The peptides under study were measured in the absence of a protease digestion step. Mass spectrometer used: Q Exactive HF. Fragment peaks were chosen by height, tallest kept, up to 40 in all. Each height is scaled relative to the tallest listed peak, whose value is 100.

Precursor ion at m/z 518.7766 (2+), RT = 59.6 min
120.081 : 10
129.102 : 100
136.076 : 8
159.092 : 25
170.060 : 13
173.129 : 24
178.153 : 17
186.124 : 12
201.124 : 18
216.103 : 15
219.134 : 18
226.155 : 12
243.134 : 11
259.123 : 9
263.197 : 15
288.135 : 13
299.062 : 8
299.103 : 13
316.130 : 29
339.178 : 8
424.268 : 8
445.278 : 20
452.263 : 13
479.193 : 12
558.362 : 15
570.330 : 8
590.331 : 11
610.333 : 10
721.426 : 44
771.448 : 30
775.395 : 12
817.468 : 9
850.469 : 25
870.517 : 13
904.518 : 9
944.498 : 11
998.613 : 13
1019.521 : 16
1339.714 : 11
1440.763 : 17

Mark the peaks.
445.278 y(4), 558.362 y(5) +L, 721.426 y(6) +Y, 850.469 y(7) +E, 316.130 b(2) +WE, 479.193 b(3) +Y, 243.134 y(2)-NH3, 288.135 a(2), 136.076 immonium Y, 159.092 immonium W

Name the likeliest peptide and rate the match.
{"WEYLGKQL": "near certain"}

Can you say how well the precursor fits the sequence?
That is an error of -0.3 ppm, since the calculated m/z is 518.7767.

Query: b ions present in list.
b2 and b3.

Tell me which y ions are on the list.
y4, y5, y6 and y7.